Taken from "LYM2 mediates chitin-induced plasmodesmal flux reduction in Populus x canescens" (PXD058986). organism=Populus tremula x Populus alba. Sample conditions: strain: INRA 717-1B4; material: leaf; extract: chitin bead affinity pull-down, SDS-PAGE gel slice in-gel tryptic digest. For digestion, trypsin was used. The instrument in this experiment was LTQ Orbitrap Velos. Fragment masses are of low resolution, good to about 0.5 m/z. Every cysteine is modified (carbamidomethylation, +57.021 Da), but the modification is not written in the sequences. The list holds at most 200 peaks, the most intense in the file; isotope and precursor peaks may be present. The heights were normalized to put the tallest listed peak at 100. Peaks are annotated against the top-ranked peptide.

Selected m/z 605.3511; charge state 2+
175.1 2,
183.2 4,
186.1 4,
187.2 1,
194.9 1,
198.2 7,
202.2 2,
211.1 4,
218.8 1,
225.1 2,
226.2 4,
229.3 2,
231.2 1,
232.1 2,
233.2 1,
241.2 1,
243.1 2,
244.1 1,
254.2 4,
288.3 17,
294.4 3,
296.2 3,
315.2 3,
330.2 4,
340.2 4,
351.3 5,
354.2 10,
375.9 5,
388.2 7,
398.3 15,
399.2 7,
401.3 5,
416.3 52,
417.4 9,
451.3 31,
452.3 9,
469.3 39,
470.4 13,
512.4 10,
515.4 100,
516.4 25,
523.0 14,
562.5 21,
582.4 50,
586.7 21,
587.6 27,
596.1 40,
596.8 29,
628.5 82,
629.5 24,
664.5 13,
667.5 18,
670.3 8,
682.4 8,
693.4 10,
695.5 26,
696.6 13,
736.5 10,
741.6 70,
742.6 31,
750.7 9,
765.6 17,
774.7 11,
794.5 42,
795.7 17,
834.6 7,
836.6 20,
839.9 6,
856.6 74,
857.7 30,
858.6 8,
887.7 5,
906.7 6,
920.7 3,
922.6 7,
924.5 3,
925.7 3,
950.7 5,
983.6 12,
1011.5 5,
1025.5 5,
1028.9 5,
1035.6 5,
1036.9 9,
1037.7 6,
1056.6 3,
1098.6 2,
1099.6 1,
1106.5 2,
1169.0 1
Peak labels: 288.3 y2, 416.3 y3, 515.4 y4, 628.5 y5, 741.6 y6, 856.6 y7, 226.2 b3, 354.2 b4, 469.3 b5, 582.4 b6, 695.5 b7, 794.5 b8, 922.6 b9, 1035.6 b10, 398.3 y3-H2O, 512.4 y9-H2O 2+, 451.3 b5-H2O, 198.2 a3, 596.1 precursor-H2O 2+, 417.4 y3 M+1, 470.4 b5 M+1, 516.4 y4 M+1, 629.5 y5 M+1, 696.6 b7 M+1, 742.6 y6 M+1, 795.7 b8 M+1, 857.7 y7 M+1
ID: [Gln->pyro-Glu]-QGGKDLLVQLR (99%)
Molecular formula: C53H92N16O16
Monoisotopic mass: 1208.6877 Da
Mass error: -0.1 ppm
Share of listed intensity explained: 67%
Bond coverage: 8 of 10